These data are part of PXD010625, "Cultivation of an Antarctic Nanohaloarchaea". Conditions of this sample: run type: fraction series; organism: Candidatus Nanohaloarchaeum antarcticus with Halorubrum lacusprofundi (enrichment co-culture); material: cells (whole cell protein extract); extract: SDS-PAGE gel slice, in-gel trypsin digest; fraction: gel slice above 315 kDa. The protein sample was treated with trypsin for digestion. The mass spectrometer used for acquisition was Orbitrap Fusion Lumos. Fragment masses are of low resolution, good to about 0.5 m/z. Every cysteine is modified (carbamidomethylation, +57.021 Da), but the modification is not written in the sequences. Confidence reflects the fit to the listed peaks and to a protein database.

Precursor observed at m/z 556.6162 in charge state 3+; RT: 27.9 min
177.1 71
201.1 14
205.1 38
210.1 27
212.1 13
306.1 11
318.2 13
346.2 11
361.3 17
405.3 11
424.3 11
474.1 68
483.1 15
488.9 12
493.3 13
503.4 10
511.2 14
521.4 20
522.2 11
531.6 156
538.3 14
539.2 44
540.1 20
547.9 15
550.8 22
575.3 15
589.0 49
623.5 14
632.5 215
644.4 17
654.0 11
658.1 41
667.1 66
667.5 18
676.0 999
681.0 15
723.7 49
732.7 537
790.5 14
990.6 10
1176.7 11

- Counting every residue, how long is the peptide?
  Its length is 15 residues.

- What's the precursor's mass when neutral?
  Subtract 1.00728 from the m/z and multiply the result by 3: 1666.827 Da.

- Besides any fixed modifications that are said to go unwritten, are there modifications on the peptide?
  No, none to report.

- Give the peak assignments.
  531.6 = y9++ | 632.5 = y11++ +SD | 676.0 = y12++ +S | 732.7 = y13++ +I | 205.1 = b2 +GF | 667.1 = y12-H2O++ | 723.7 = y13-H2O++ | 177.1 = a2 | 550.8 = parent-H2O+++

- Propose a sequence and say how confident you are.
  GFISSDDRTNTISVR (prob. 0.99)

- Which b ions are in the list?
  b2.

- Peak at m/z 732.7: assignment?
  m/z 732.7, ion y13++, the last 13 residues (ISSDDRTNTISVR), charge 2+.

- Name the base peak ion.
  m/z 676.0 = y12++; the last 12 residues (SSDDRTNTISVR), charge 2+.

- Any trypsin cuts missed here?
  No cut occurred after R8, so the count is 1.